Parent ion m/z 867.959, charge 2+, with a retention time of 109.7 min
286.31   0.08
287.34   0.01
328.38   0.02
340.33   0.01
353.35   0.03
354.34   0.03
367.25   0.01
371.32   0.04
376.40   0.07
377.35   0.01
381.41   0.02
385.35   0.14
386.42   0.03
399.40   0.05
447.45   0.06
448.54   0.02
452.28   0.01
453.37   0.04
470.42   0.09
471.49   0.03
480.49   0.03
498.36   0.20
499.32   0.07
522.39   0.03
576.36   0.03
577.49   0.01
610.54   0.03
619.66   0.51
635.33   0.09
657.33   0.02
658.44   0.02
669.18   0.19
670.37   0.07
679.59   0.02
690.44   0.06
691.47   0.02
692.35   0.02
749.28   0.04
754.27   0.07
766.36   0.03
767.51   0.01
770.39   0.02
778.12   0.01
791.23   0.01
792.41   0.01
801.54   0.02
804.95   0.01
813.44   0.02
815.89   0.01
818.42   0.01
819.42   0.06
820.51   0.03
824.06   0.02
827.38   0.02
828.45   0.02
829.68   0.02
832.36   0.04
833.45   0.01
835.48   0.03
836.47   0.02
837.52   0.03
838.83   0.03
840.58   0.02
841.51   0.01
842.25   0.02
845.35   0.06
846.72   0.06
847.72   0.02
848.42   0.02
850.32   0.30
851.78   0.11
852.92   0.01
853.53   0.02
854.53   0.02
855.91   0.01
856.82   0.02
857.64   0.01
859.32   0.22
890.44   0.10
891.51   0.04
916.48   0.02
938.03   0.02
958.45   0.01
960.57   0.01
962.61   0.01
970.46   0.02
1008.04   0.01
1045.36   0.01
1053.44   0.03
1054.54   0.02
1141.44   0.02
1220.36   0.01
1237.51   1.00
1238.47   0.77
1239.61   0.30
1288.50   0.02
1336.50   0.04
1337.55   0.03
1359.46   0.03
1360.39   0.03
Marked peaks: y1 at 376.40, y2 at 447.45, y3 at 576.36, y4 at 690.44, y5 at 819.42, y6 at 890.44, y9 at 1237.51, y9++ at 619.66, y10++ at 669.18, b3 at 286.31, b4 at 399.40, b5 at 498.36, b8 at 845.35, b5-H2O at 480.49, a4 at 371.32, a5 at 470.42, p-H2O++ at 859.32, y1 13C at 377.35, y2 13C at 448.54, b5 13C at 499.32, y4 13C at 691.47, y5 13C at 820.51, y6 13C at 891.51, y9 13C at 1238.47
Call: LDGLVPSYAENEAK[TMT6plex] [99%]
Mods: a TMT 6/10/11-plex tag on K14 | Calculated monoisotopic mass: 1733.9039 Da | Share of listed intensity explained: 60% | Bonds covered: 9 of 13 | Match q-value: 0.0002 | Organism: Mus musculus | Neutral mass: 1733.903 Da

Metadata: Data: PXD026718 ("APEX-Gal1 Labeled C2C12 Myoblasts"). The biological material was derived from Mus musculus. The sample: strain: C2C12; material: myoblast cells; treatment: APEX-galectin-1 proximity labeling; extract: streptavidin enrichment of biotinylated proteins. Digestion: trypsin. The spectra come from Orbitrap Fusion, and fragmentation was by CID. Fragment masses are of low resolution, good to about 0.5 m/z.